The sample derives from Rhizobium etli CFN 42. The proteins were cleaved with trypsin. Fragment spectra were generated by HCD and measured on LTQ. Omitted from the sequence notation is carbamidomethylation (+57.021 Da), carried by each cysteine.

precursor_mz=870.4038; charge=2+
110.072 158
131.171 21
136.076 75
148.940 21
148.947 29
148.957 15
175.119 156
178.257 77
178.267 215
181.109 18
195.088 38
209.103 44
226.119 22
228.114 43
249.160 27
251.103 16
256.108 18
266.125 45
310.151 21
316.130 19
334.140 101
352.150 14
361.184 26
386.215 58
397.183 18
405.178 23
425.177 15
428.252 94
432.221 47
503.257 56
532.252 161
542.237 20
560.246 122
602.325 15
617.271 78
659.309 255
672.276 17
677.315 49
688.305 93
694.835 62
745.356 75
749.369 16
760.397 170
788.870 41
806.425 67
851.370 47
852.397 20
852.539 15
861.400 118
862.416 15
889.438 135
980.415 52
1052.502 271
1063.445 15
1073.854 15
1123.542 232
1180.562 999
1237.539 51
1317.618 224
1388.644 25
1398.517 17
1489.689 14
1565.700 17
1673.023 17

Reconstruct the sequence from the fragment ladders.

A neutral mass of 1738.793 Da follows from the precursor at m/z 870.4038 with charge 2+.

Reading the y ions from the C-terminus, with water plus a proton (19.018) as the start:
y1 175.119: +156.101 = R
y? 361.184: +186.065 = possibly W, or A + D, or E + G
y? 432.221: +71.037 = A
y? 503.257: +71.036 = A
y? 602.325: +99.068 = V
y? 760.397: +158.072 = possibly A + S, or G + T
y? 889.438: +129.041 = E
y? 1052.502: +163.064 = Y
y? 1123.542: +71.040 = A
y? 1180.562: +57.020 = G
y? 1317.618: +137.056 = H
y? 1388.644: +71.026 = A
y? 1489.689: +101.045 = T
Interval from the last y ion to the full peptide (MH+): 250.11 = possibly S + Y

b series, N-terminal residue first, counted from a proton (1.007):
b2 251.103: +250.096 = possibly S + Y
b3 352.150: +101.047 = T
b5 560.246: +208.096 = possibly A + H
b6 617.271: +57.025 = G
b7 688.305: +71.034 = A
b8 851.370: +163.065 = Y
b9 980.415: +129.045 = E
b? 1237.539: +257.124 = possibly A + W, or E + K

Putting the steps together: {250.096}TAHGAYE{158.072}VAA{186.065}R. This is not a full sequence.

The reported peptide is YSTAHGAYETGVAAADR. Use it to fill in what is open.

Gap 250.096 -> YS (250.095)
Gap 158.072 -> TG (158.069)
Gap 186.065 -> AD (186.064)
Peptide mass: 1738.791 Da (calculated).

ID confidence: 99%
Assigned peaks:
- H immonium, 110.072
- Y immonium, 136.076
- y_1, 175.119
- internal AH-CO, 181.109
- internal HG, 195.088
- internal AH, 209.103
- b_2, 251.103
- internal AHG, 266.125
- internal TAH, 310.151
- b_3-H2O, 334.140
- b_3, 352.150
- y_3, 361.184
- internal STAH, 397.183
- b_4-H2O, 405.178
- y_4, 432.221
- y_5, 503.257
- a_5, 532.252
- b_5-H2O, 542.237
- b_5, 560.246
- y_6, 602.325
- b_6, 617.271
- y_13++, 659.309
- b_7, 688.305
- y_14++, 694.835
- y_15++, 745.356
- y_8, 760.397
- y_16++, 788.870
- b_8, 851.370
- precursor-H2O++, 861.400
- y_9, 889.438
- b_9, 980.415
- y_10, 1052.502
- b_10-H2O, 1063.445
- y_11, 1123.542
- y_12, 1180.562
- b_12, 1237.539
- y_13, 1317.618
- y_14, 1388.644
- y_15, 1489.689
- b_16, 1565.700